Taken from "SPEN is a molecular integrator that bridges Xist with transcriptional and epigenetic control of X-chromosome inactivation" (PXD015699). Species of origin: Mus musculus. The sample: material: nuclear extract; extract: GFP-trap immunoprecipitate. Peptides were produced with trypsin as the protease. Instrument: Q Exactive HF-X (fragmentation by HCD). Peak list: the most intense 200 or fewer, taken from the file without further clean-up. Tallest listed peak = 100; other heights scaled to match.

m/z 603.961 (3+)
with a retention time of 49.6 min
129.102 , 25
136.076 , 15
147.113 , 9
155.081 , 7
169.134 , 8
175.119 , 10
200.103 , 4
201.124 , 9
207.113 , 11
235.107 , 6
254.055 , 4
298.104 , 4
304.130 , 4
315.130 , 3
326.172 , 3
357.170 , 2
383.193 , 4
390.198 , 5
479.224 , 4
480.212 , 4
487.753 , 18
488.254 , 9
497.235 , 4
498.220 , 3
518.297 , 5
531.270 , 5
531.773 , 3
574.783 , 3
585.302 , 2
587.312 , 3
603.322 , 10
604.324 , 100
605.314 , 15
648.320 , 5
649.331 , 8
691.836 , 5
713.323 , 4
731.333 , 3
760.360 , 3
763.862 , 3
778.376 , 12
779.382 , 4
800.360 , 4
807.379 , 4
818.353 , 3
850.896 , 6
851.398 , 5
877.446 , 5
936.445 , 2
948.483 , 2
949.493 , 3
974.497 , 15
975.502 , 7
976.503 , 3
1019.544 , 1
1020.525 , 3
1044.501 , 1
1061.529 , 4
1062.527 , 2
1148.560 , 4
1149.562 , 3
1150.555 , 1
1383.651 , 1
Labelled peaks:
ion	m/z
y1 +K	147.11
y3 +NE	390.20
y4 +K	518.30
y5 +M	649.33
y6 +E	778.38
y7 +V	877.45
y8 +P	974.50
y8^2	487.75
y9 +S	1061.53
y9^2	531.27
y10 +S	1148.56
y10^2	574.78
y11^2 +F	648.32
y12^2 +S	691.84
b2 +QA	200.10
b3 +D	315.13
y1-H2O	129.10
y6-H2O	760.36
y9-NH3	1044.50
b3-NH3	298.10
b5-H2O	497.24
b5-NH3	498.22
b7-H2O	731.33
LS internal	201.12
SF-CO internal	207.11
SF internal	235.11
PVE internal	326.17
VEMK internal	488.25
y9^2 M+1	531.77
y6 M+1	779.38
y8 M+1	975.50
y8 M+2	976.50
y9 M+1	1062.53
y10 M+1	1149.56
Suggested sequence: QADLSFSSPVEMKNEK, probability 99%
Modifications: none
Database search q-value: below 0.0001
Organism: Mus musculus
Order taken from the database: Q1-A2, N14-E15